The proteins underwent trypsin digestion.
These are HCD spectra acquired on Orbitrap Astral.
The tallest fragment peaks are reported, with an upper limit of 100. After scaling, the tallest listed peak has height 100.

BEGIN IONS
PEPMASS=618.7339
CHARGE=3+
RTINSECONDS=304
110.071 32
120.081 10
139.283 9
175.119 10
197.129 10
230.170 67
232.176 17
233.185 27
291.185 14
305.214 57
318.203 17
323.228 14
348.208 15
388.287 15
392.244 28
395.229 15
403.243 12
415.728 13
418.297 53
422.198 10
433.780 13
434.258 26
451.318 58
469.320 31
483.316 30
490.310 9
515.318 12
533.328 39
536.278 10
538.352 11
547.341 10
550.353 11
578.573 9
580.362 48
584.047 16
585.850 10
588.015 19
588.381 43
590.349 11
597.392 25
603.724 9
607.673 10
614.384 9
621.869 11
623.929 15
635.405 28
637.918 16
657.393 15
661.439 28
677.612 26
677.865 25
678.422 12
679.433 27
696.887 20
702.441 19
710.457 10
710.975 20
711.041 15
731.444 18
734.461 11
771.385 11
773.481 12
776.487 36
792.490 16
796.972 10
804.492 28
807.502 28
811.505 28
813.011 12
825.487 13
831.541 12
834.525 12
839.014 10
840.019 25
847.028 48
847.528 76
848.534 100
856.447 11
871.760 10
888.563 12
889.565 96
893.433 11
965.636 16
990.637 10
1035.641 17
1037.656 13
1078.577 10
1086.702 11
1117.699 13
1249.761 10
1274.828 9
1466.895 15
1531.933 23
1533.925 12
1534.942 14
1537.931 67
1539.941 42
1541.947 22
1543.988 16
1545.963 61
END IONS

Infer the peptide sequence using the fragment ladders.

The precursor at m/z 618.7339, charge 3+, has a neutral mass of 1853.180 Da.

The y series is read from the C-terminus and starts from water plus a proton (19.018):
y1 451.318: +432.300 = K(+304.21)
y2 580.362: +129.044 = E
y3 679.433: +99.071 = V
y4 776.487: +97.054 = P
y5 889.565: +113.078 = L/I
End of the y ladder to MH+: 964.62 = an unresolved gap

From the N-terminus, the b series, with one proton (1.007) as its origin:
b(n) 965.636: +964.629 = an unresolved gap
b(n) 1274.828: +309.192 = an unresolved gap
What remains between the final b ion and the whole peptide (MH+, less water)? 561.35 = a gap that may be E + K(+304.21) (this step gives no order)

Combined: [964.629 Da]LPVEK[+304.2071]. These steps give only the mass of each gap. L = Leu or Ile.

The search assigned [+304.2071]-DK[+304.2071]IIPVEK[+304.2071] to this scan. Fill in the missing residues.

The gap of 964.629 is [+304.2071]-DK[+304.2071]I, calculated 964.620.
Whole peptide: calculated 1853.181 Da, measured 1853.180.

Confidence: good, 90%
Fragment matches:
- y5, 889.565
- y1, 451.318
- cleaved tag, 305.214
- y2, 580.362
- b5^2, 588.381
- y4, 776.487
- b3^2, 483.316
- a1, 392.244
- y3, 679.433
- b7^2, 702.441
- b6^2, 637.918
- b3, 965.636
- b2-H2O, 834.525
- b6, 1274.828